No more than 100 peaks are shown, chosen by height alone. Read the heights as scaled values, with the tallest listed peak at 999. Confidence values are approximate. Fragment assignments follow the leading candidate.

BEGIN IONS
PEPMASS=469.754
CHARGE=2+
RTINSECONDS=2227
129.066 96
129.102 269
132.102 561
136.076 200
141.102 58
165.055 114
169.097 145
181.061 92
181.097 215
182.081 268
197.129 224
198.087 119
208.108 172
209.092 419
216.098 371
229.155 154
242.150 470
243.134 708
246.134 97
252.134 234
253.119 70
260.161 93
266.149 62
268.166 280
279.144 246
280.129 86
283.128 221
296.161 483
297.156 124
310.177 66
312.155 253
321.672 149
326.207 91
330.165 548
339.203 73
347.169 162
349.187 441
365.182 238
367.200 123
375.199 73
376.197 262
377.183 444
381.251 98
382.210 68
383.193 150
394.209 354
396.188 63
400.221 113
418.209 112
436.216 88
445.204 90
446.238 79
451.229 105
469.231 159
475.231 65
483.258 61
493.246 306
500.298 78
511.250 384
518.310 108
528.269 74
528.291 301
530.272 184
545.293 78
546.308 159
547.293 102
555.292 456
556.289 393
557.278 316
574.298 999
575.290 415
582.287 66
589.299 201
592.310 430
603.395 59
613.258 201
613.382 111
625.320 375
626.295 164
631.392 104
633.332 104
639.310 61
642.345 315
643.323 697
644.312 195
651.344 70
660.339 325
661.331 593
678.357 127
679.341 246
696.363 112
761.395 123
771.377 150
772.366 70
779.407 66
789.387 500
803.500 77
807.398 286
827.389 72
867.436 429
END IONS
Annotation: y1 = 132.102; y2 = 260.161; y5 = 545.293; b4 = 394.209; b6 = 592.310; b7 = 679.341; b8 = 807.398; y2-H2O = 242.150; y2-NH3 = 243.134; y3-NH3 = 330.165; y5-NH3 = 528.269; y7-NH3 = 696.363; b2-H2O = 208.108; b2-NH3 = 209.092; b4-H2O = 376.197; b4-NH3 = 377.183; b6-H2O = 574.298; b7-H2O = 661.331; b8-H2O = 789.387; a7 = 651.344; a8 = 779.407; int(PPA) = 266.149; int(PAPT) = 367.200; int(PAPTSQ) = 582.287
What it could be:
1. QPPAPTSQL, 70%
2. QPAPPTSQL, 25%
Precursor neutral mass: 937.493 Da

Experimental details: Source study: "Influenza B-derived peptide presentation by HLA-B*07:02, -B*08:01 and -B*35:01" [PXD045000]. Sample from Homo sapiens. No digest: the peptides were measured without adding a protease. Run on Q Exactive.